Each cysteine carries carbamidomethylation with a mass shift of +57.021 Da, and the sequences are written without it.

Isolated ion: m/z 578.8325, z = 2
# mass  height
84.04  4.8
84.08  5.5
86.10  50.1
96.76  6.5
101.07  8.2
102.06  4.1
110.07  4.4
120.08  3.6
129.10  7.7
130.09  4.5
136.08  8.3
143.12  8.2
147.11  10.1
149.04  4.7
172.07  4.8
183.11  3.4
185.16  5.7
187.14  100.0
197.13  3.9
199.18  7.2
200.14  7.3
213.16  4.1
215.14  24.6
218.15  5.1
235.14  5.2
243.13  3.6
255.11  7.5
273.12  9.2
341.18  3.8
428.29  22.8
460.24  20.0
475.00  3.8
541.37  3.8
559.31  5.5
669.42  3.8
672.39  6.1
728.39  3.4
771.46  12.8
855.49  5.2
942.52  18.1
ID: GNTIVIVPSEK
Probability: 99%
Modified residues: none | Molecular formula: C51H89N13O17 | Share of listed intensity explained: 35% | Bond coverage: 7 of 10 | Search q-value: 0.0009 | Protein match: Aldehyde dehydrogenase domain-containing protein (TRIADDRAFT_23891, B3RW19) | Protein positions: 733-743 | Observed mass: 1155.650 Da
Peak labels:
- 147.11: y(1)
- 460.24: y(4)
- 559.31: y(5)
- 672.39: y(6)
- 771.46: y(7)
- 172.07: b(2)
- 273.12: b(3)
- 129.10: y(1)-H2O
- 130.09: y(1)-NH3
- 255.11: b(3)-H2O
- 84.04: imm(E-H2O)
- 84.08: imm(K-NH3)
- 86.10: imm(L/I)
- 102.06: imm(E)

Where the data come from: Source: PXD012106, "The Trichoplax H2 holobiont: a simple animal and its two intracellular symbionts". The sample comes from Trichoplax sp. H2. The sample: material: whole animals. Digestion was done with trypsin. For these measurements the instrument was Q Exactive and fragmentation was done by HCD.